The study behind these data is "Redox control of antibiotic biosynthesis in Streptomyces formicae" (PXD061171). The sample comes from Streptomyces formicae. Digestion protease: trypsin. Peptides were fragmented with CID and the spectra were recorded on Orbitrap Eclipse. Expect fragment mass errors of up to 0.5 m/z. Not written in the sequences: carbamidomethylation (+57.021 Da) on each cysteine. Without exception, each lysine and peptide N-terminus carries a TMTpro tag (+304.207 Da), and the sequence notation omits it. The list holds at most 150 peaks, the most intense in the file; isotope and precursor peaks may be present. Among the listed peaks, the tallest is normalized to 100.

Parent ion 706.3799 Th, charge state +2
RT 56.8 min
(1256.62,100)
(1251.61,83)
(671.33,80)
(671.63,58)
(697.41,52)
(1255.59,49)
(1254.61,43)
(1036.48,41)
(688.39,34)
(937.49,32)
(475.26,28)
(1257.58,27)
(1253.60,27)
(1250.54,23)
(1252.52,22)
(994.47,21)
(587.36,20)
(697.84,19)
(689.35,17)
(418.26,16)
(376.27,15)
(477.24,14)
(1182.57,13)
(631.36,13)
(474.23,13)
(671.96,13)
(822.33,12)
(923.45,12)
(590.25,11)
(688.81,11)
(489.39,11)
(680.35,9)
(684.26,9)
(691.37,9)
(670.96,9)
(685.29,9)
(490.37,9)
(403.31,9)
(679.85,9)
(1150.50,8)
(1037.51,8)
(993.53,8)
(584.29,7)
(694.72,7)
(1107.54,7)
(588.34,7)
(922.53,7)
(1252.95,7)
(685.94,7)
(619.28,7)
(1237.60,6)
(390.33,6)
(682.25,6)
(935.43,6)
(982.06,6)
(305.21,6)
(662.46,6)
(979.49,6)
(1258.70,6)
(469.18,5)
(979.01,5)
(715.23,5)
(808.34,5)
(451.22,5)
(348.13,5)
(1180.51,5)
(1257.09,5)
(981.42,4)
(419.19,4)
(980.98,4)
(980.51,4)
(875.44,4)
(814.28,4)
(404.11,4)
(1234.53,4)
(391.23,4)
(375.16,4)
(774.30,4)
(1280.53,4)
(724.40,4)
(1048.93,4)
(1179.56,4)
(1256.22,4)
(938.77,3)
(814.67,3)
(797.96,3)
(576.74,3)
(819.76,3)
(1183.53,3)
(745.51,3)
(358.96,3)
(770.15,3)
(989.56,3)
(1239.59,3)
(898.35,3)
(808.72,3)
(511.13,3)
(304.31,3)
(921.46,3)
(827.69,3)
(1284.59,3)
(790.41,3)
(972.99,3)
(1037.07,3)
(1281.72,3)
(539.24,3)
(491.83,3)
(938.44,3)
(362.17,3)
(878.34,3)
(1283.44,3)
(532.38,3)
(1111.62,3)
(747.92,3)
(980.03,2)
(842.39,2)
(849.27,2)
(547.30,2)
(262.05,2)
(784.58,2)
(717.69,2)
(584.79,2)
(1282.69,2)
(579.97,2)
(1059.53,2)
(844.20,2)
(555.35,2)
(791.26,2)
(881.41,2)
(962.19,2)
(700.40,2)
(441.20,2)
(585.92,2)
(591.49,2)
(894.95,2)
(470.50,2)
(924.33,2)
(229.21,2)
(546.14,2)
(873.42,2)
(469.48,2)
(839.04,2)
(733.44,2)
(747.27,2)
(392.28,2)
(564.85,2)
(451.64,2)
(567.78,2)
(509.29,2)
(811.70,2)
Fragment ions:
  262.05 y_2
  376.27 b_1 or y_3
  475.26 y_4
  477.24 b_2
  587.36 y_5-NH3
  588.34 y_5-NH3 isotope
  590.25 b_3
  697.41 p-H2O^2
  790.41 b_5-H2O
  822.33 y_7
  935.43 y_8
  937.49 b_6
  938.44 b_6 isotope
  1036.48 y_9
  1150.50 b_8
  1237.60 b_9
Sequence: ATLSMEVNSR (0.99)
Molecular formula: C52[13C]7H103N15[15N]2O20S | Theoretical neutral mass: 1410.7462 Da | Mass error: -0.6 ppm | Matched intensity: 18% | Backbone bonds with an ion: 6 of 9 | Observed mass: 1410.745 Da